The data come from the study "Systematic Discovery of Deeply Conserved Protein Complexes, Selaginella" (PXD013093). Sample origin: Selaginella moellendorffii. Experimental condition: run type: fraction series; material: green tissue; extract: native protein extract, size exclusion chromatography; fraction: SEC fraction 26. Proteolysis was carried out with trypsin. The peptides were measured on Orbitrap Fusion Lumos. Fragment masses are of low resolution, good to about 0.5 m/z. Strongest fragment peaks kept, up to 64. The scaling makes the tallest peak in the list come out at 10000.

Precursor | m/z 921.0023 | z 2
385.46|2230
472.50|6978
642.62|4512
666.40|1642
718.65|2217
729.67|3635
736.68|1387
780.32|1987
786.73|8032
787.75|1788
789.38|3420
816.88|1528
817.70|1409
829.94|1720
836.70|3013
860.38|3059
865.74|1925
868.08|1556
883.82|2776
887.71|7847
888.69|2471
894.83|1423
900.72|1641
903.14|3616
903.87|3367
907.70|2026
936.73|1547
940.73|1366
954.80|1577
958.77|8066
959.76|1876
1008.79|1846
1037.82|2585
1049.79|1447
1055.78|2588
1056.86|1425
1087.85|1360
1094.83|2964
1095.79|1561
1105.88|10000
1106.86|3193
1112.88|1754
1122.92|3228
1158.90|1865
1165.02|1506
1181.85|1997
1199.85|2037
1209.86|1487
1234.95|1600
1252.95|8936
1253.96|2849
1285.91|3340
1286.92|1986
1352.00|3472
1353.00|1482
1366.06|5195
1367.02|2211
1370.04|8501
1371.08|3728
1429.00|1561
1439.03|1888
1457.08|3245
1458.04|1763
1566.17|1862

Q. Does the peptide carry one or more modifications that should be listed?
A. None.

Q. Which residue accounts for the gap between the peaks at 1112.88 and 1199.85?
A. Spacing 86.97 -> serine (S), residue mass 87.03.

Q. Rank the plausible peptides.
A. FQTVLFFATGSGISPIR, probability 99%

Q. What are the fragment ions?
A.
ion	m/z
y3	385.46
y4	472.50
y6	642.62
b6-H2O	718.65
y7	729.67
b6	736.68
y8	786.73
y8 M+1	787.75
b7-H2O	865.74
b7	883.82
y9	887.71
y9 M+1	888.69
b8-H2O	936.73
y10-H2O	940.73
b8	954.80
y10	958.77
y10 M+1	959.76
b9-H2O	1037.82
b9	1055.78
b9 M+1	1056.86
y11-H2O	1087.85
b10-H2O	1094.83
y11	1105.88
y11 M+1	1106.86
b10	1112.88
b11-H2O	1181.85
b11	1199.85
y12-H2O	1234.95
y12	1252.95
y12 M+1	1253.96
b13-H2O	1352.00
b13-H2O M+1	1353.00
y13	1366.06
y13 M+1	1367.02
b13	1370.04
b13 M+1	1371.08
a14	1429.00
b14-H2O	1439.03
b14	1457.08
b14 M+1	1458.04
y15	1566.17

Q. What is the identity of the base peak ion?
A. The annotation at m/z 1105.88 is y11, which stands for the last 11 residues (FATGSGISPIR), charge 1+.

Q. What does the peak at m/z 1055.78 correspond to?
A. m/z 1055.78 is assigned as b9, that is, the first 9 residues (FQTVLFFAT), charge 1+.

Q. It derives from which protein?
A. FAD-binding FR-type domain-containing protein (SELMODRAFT_443172, D8RZ85), residues 185 to 201; it is shared, with other genes numbering 1.